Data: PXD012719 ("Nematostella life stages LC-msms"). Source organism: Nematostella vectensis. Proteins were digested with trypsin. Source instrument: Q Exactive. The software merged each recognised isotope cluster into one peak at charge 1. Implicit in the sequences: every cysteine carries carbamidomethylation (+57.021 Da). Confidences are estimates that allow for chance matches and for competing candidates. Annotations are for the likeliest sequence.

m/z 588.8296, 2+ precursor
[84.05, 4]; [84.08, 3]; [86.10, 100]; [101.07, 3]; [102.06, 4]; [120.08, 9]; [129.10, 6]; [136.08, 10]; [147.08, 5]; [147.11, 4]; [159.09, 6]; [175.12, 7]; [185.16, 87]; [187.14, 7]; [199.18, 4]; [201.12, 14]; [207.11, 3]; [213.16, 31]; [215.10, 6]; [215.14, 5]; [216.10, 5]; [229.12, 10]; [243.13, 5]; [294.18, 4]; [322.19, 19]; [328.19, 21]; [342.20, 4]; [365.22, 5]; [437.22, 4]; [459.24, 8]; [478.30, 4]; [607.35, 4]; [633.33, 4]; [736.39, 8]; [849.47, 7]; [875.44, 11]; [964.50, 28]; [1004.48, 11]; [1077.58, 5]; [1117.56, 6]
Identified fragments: y1+ +K at 147.11; y2+ +F at 294.18; y3+ +A at 365.22; y4+ +L at 478.30; y5+ +E at 607.35; y6+ +E at 736.39; y7+ +L at 849.47; y8+ +D at 964.50; y9+ +L at 1077.58; b2+ +VL at 213.16; b3+ +D at 328.19; y1-H2O+ at 129.10; a2+ at 185.16; int(LD-CO) at 201.12; int(LE-CO) at 215.14; int(LD) at 229.12; int(LE) at 243.13; int(LDL) at 342.20; Imm-E-H2O at 84.05; Imm-K-NH3 at 84.08; Imm-L/I at 86.10; Imm-E at 102.06; Imm-F at 120.08
Proposed peptide: VLDLEELAFK
Probability: 0.99
Competing matches: none in contention
Mods: none; Chemical formula: C55H89N11O17; Calculated monoisotopic mass: 1175.6438 Da; Backbone bonds with an ion: 9 of 9; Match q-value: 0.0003; Taxon: Nematostella vectensis; Neutral mass: 1175.645 Da